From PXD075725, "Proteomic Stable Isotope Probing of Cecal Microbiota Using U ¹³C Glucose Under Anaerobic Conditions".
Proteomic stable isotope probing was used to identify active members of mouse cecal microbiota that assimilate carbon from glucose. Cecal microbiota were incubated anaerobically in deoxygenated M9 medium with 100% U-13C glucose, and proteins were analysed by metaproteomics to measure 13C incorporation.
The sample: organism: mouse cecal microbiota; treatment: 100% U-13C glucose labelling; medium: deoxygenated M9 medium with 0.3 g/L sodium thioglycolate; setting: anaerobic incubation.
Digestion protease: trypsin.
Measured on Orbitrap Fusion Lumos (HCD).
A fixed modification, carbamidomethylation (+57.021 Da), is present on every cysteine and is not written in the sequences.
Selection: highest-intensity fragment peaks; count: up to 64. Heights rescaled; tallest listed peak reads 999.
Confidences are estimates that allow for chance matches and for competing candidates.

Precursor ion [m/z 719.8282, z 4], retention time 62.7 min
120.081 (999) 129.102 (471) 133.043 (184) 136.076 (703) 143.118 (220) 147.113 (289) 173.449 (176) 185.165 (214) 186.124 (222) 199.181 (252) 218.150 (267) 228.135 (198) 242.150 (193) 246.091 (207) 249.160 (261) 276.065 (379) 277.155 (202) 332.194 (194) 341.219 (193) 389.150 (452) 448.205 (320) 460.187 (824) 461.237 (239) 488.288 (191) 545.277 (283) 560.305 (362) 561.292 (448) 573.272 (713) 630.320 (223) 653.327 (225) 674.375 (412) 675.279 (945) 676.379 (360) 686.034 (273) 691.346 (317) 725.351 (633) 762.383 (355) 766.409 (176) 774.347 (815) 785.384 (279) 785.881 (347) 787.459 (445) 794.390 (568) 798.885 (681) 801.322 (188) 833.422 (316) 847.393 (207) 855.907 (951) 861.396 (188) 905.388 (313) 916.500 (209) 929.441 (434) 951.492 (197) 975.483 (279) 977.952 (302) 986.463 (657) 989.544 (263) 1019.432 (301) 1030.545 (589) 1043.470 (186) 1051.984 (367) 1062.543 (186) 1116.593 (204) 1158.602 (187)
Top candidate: DGKMNEVMNFNFGGHHDLAAMVENAK
Match probability: 99%
PTMs: none
Chemical formula: C122H186N36O39S3
Mass error: -0.1 ppm
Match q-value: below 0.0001
Neutral mass: 2875.284 Da
Residues the ladder does not order: D1-E6, G13-L18
Assigned peaks: 120.081 -> F immonium, 129.102 -> y1-H2O, 147.113 -> y1, 186.124 -> internal-GK, 218.150 -> y2, 246.091 -> internal-MN, 332.194 -> y3, 461.237 -> y4, 560.305 -> y5, 675.279 -> b6, 691.346 -> y6, 725.351 -> y14++, 762.383 -> y7, 774.347 -> b7, 798.885 -> y15++, 833.422 -> y8, 847.393 -> y16-NH3++, 855.907 -> y16++, 905.388 -> b8, 929.441 -> y17++, 977.952 -> y18-NH3++, 986.463 -> y18++, 1019.432 -> b9, 1043.470 -> y19-NH3++, 1051.984 -> y19++